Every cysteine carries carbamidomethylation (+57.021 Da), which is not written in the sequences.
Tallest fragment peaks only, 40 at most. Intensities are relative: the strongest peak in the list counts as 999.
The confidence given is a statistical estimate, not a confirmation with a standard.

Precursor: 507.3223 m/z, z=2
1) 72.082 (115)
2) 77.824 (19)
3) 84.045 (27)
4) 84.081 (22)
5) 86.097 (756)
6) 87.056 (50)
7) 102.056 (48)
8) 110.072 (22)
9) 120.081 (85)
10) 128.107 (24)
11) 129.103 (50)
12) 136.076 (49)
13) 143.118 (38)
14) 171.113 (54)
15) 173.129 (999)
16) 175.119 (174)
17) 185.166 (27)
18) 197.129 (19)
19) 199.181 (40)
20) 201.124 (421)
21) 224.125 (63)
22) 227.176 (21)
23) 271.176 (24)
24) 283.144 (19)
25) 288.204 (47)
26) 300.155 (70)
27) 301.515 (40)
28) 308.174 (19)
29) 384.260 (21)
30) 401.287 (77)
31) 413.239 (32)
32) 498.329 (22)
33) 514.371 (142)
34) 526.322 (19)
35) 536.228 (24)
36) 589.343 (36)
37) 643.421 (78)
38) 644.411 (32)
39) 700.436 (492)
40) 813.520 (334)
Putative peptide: SLLGELLIR, 0.99
Calculated mass: 1012.6281 Da | Explained intensity: 84% | Bond coverage: 7 of 8 | Taxon: Streptomyces peucetius | Precursor neutral mass: 1012.630 Da
Explained peaks:
84.045	Imm-E-18
86.097	Imm-L/I
102.056	Imm-E
143.118	internal-LG-28
171.113	internal-LG
173.129	a2
175.119	y1
199.181	internal-LL-28
201.124	b2
227.176	internal-LL
271.176	y2-17
288.204	y2
300.155	internal-LGE
384.260	y3-17
401.287	y3
413.239	internal-LLGE
514.371	y4
643.421	y5
700.436	y6
813.520	y7

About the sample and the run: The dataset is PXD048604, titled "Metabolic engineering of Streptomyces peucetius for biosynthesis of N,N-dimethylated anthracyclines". Organism of origin: Streptomyces peucetius subsp. caesius. Protein digestion was performed with trypsin. The mass spectrometer used was Q Exactive HF, with HCD as the fragmentation method.